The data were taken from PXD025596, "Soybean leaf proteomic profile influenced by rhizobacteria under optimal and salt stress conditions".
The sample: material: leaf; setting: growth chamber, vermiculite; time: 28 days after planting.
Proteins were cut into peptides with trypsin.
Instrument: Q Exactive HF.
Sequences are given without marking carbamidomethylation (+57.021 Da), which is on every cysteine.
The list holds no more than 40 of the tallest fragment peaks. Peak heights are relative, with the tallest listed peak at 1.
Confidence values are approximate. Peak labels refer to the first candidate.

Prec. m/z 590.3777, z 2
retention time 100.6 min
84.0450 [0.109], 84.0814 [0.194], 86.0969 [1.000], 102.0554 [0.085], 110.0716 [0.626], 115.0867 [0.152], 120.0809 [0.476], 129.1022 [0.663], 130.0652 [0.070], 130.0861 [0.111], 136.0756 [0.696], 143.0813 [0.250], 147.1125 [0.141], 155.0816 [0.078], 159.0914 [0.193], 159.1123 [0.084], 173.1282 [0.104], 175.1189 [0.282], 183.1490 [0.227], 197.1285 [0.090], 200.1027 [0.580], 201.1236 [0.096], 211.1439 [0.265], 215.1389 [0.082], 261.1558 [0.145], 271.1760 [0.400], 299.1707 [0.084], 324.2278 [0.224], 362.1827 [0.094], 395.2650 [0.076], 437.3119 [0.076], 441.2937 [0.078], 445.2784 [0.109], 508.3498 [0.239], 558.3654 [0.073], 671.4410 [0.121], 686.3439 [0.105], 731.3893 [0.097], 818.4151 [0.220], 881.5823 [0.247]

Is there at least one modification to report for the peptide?
No modifications to list.

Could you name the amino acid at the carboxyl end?
Lysine, symbol K.

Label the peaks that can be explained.
147.1125 -> y1 +K, 261.1558 -> y2 +N, 445.2784 -> y4 +AI, 558.3654 -> y5 +I, 671.4410 -> y6 +I, 881.5823 -> y8 +PI, 441.2937 -> y8^2, 143.0813 -> b2 +AA, 200.1027 -> b3 +G, 299.1707 -> b4 +V, 129.1022 -> y1-H2O, 130.0861 -> y1-NH3, 115.0867 -> a2, 271.1760 -> a4, 324.2278 -> int(PII), 437.3119 -> int(PIII), 508.3498 -> int(PIIIA), 84.0814 -> Imm-K-NH3, 86.0969 -> Imm-L/I

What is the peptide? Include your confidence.
#1 AAGVPIIIAINK, 99%

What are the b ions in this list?
b2, b3 and b4.

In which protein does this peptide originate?
Translation initiation factor IF-2, chloroplastic (LOC100778924, K7MDV8), residues 589 to 600; number of other genes with the same peptide: 1.